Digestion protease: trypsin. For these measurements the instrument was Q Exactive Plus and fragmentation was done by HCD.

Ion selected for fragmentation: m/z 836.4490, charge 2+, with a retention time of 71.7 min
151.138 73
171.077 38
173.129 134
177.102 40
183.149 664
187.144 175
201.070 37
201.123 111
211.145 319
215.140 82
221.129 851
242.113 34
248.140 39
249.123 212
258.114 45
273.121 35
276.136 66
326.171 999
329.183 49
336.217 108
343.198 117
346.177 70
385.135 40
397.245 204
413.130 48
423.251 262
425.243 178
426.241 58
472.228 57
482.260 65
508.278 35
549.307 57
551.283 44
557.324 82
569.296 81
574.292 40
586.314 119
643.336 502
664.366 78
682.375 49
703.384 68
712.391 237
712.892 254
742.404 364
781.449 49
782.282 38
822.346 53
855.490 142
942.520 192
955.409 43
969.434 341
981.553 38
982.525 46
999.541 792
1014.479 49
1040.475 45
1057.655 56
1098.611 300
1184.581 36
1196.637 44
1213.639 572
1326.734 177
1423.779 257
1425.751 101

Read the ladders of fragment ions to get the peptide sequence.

A precursor at m/z 836.4490 with charge 2+ means a neutral mass of 1670.883 Da.

y-ion series, C-terminus onward, starting at 19.018 (water plus a proton):
y1 151.138: +132.120 = K(+4.03)
y3 336.217: +185.079 = possibly A + N, or G + Q (order not shown)
y4 423.251: +87.034 = S
y5 586.314: +163.063 = Y
y6 643.336: +57.022 = G
y7 742.404: +99.068 = V
y8 855.490: +113.086 = L/I
y9 942.520: +87.030 = S
y10 999.541: +57.021 = G
y11 1098.611: +99.070 = V
y12 1213.639: +115.028 = D
y13 1326.734: +113.095 = L/I
y14 1423.779: +97.045 = P
Spacing between the final y ion and MH+: 248.11 = possibly F + T (order not shown)

b fragments, read from the N-terminus, starting with one proton (1.007):
b2 249.123: +248.116 = possibly F + T (order not shown)
b3 346.177: +97.054 = P
b5 574.292: +228.115 = possibly D + L/I, or E + V (order not shown)

What the steps support is [248.116]PLDVGSLVGYS[185.079]K[Label:2H(4)]; they leave the rest open. Leu and Ile weigh the same, so both are written L.

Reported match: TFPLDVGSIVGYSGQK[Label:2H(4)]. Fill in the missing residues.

- TF: calculated 248.116, observed 248.116
- GQ: calculated 185.080, observed 185.079
The peptide's calculated mass is 1670.882 Da.

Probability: 0.99
Peak identities: {"y_1 +K[Label:2H(4)]": 151.138, "y_3 +GQ": 336.217, "y_4 +S": 423.251, "y_5 +Y": 586.314, "y_6 +G": 643.336, "y_7 +V": 742.404, "y_8 +I": 855.490, "y_9 +S": 942.520, "y_10 +G": 999.541, "y_11 +V": 1098.611, "y_12 +D": 1213.639, "y_13 +L": 1326.734, "y_14 +P": 1423.779, "y_14++": 712.391, "b_2 +TF": 249.123, "b_3 +P": 346.177, "b_5 +LD": 574.292, "y_10-NH3": 982.525, "y_14-H2O++": 703.384, "a_2": 221.129, "SI-CO internal": 173.129, "PL-CO internal": 183.149, "SI internal": 201.123, "PL internal": 211.145, "SGQ internal": 273.121, "PLD internal": 326.171, "PLDV internal": 425.243, "PLDVG internal": 482.260, "PLDVGS internal": 569.296, "y_14++ iso1": 712.892}